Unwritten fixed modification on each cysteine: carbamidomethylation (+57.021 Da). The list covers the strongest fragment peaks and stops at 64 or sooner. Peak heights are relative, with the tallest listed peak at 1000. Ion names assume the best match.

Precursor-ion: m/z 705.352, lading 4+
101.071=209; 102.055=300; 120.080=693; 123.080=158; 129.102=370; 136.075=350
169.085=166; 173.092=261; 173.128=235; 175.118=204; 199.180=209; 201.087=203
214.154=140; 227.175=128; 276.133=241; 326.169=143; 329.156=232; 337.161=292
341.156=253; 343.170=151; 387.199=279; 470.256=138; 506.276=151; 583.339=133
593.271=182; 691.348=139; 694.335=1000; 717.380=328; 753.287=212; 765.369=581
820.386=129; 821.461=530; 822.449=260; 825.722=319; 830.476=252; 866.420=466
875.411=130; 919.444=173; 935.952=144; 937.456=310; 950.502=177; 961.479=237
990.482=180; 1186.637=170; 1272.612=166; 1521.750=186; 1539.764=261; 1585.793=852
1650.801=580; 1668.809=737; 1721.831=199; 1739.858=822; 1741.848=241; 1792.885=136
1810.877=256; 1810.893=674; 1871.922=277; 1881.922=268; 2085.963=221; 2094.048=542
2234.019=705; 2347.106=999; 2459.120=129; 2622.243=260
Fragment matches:
694.335: y(6)
1739.858: b(16)
1668.809: b(15)
120.080: immonium F
1810.893: b(17)
765.369: y(7)
1650.801: b(15)-H2O
866.420: y(8)
937.456: y(9)
102.055: immonium E
1881.922: b(18)
1539.764: b(14)
175.118: y(1)
1721.831: b(16)-H2O
1521.750: b(14)-H2O
990.482: y(10)-H2O
919.444: y(9)-H2O
506.276: y(4)
691.348: b(12)++
1792.885: b(17)-H2O
Sequences that fit:
* VVHKAFVEVNEEGTEAAAATAGMMTVR, fairly high
Modifications: none
Chemical formula: C120H196N34O40S2
Explained intensity: 40%
Residues the ladder does not order: V1-E12, G13-T14, G22-M23, M24-V26

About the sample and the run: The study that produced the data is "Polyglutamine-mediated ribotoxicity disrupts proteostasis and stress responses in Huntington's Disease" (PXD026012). Species listed for the study: Homo sapiens and Mus musculus. Conditions of this sample: method: HCD, Orbitrap MS/MS peak list (MaxQuant). The protein sample was treated with trypsin for digestion. Where isotope peaks gave a fragment's charge, it was converted to its singly charged m/z.